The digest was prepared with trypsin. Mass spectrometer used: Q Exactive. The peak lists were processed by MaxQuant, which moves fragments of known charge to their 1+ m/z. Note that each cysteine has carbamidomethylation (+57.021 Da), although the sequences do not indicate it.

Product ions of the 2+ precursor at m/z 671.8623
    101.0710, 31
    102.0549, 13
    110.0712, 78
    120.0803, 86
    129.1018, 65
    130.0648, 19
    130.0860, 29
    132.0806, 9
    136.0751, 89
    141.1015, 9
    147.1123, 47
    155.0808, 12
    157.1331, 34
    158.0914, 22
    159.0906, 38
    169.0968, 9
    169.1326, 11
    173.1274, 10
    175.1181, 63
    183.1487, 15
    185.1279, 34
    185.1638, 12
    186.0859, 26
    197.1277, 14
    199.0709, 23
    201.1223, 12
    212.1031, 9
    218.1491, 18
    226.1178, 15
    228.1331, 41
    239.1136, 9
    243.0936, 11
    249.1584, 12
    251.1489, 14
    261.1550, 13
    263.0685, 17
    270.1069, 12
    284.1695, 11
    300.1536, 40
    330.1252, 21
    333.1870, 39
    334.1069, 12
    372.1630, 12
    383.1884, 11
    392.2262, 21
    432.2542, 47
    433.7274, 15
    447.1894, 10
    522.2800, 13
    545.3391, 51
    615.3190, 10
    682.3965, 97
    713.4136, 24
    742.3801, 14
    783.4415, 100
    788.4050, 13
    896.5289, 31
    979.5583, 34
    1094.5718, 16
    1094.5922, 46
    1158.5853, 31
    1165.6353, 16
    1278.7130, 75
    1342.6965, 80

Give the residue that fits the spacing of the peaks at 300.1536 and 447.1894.
Measured gap 147.0358 versus residue mass 147.0354: a match to methionine (M) with oxidation.

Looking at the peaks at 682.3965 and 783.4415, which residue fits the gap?
A difference of 101.0450 is observed; it matches threonine (T), residue mass 101.0477.

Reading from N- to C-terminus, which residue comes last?
That is arginine (R).

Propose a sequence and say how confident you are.
* LADM(ox)LTHLVSAR (prob. 99%)

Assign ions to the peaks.
Imm-H at 110.0712, a2 at 157.1331, y1-NH3 at 158.0914, y1 at 175.1181, b2 at 185.1279, b3 at 300.1536, y3 at 333.1870, internal ADM(ox) at 334.1069, b4-CH4SO at 383.1884, y7^2+ at 392.2262, y4 at 432.2542, b4 at 447.1894, y9^2+ at 522.2800, y5 at 545.3391, y11^2+ at 615.3190, y6 at 682.3965, y7 at 783.4415, y8 at 896.5289, y9-CH4SO at 979.5583, y10-CH4SO at 1094.5922, y10 at 1158.5853, y11-CH4SO at 1165.6353

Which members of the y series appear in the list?
y1, y3, y4, y5, y6, y7, y8, y9, y10 and y11.

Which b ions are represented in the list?
b2, b3 and b4.